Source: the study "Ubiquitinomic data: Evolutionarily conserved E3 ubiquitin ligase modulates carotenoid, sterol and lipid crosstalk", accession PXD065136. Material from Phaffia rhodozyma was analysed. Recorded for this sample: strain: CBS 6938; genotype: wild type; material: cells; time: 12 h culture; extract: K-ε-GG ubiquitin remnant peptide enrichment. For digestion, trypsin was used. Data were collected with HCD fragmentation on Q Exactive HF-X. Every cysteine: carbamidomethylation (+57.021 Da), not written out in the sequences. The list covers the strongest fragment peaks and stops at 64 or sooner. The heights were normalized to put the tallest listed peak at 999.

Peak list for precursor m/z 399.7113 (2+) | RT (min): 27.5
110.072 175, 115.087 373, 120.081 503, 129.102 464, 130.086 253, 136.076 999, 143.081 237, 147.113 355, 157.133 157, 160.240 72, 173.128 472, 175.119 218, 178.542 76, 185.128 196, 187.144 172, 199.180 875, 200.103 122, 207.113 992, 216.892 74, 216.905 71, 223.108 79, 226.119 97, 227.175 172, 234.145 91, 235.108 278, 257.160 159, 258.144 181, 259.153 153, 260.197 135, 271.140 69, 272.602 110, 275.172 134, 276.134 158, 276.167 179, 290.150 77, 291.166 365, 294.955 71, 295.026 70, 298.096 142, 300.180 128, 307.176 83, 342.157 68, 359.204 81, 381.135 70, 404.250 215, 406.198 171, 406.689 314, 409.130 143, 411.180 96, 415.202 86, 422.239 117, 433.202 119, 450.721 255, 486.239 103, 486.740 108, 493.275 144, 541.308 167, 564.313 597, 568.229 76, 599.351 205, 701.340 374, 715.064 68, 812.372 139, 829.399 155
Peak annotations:
immonium F	120.081
y1-H2O	129.102
y1-NH3	130.086
immonium Y	136.076
y1	147.113
a2	207.113
b2	235.108
y2-H2O	257.160
y2-NH3	258.144
y2	275.172
internal AAF	290.150
y3	422.239
y4	493.275
y5	564.313
Proposed sequence: AYAAFQK, probability 0.99
PTMs: none
Calculated monoisotopic mass: 797.4072 Da
Mass error: +1.1 ppm
Intensity explained: 38%
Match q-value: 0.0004
Stretches of unproven order: A1-Y2